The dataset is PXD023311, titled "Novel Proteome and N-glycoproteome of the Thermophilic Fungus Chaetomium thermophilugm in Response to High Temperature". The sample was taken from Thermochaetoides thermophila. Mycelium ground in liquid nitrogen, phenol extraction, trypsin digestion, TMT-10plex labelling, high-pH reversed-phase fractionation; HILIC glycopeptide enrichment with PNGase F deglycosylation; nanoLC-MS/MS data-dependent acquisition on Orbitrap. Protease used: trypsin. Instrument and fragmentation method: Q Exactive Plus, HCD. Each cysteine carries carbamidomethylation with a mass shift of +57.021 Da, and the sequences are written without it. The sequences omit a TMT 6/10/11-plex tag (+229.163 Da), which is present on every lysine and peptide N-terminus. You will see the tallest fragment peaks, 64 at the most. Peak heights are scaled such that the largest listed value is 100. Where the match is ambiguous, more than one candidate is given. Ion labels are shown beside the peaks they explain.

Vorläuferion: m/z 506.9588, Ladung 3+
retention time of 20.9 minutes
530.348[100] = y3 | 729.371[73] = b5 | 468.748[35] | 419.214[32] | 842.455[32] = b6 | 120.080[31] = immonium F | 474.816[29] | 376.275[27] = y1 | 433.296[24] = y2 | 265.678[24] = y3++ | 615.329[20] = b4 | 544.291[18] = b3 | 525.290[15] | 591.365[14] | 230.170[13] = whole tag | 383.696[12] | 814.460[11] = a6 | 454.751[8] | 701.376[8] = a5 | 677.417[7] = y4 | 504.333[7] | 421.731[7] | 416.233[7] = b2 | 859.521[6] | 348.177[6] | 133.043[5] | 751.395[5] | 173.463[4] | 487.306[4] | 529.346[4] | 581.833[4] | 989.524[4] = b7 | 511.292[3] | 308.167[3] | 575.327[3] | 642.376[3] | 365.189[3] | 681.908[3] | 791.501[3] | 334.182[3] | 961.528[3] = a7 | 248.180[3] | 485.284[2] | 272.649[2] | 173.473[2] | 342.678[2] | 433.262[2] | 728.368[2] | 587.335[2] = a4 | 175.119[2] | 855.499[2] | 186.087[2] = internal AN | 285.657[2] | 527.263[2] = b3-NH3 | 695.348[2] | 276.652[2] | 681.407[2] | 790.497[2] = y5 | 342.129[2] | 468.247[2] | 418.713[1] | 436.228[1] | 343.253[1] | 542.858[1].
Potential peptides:
1) ADQANLFPGK, confident
Modified residues: only the fixed ones | Molecular formula: C63[13C]8H113N15[15N]2O19 | Monoisotopic mass: 1517.8608 Da | Explained intensity: 62% | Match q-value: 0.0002 | Source protein: UBX domain-containing protein (CTHT_0055830, G0SC40) | Precursor neutral mass: 1517.855 Da